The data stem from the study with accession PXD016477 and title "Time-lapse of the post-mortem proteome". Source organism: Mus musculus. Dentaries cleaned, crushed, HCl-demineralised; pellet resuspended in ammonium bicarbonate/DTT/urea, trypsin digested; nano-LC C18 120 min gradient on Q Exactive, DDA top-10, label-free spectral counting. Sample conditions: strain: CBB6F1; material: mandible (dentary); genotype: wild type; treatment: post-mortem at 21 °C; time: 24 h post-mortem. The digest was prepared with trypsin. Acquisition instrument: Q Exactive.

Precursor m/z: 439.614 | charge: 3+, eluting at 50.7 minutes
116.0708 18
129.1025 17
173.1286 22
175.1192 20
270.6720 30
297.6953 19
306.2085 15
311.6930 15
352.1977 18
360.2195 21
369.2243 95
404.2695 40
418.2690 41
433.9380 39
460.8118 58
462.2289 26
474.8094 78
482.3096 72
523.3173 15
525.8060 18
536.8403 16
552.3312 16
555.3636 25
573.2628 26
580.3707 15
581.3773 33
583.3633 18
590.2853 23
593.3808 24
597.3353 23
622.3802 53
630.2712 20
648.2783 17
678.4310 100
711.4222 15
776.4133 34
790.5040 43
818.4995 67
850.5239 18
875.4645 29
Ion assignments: y1 at 175.1192, y3 at 369.2243, y4 at 482.3096, y5 at 581.3773, y6 at 678.4310, b4^2 at 270.6720, b7^2 at 418.2690, b8^2 at 474.8094, y3-NH3 at 352.1977, y9-NH3^2 at 536.8403, y10-NH3^2 at 593.3808, b5-NH3 at 622.3802, b5-NH3^2 at 311.6930, b6-NH3^2 at 360.2195, b7-NH3 at 818.4995, p-NH3^3 at 433.9380
Candidate peptides:
1) NLRRVPVIPPR - 99%
Modified residues: none
Backbone bonds with an ion: 6 of 10
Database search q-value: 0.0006
Source protein: Prolargin (Prelp, Q9JK53)
Protein positions: 89-99
Protein's organism: Mus musculus
Precursor neutral mass: 1315.820 Da
Order taken from the database: N1-R4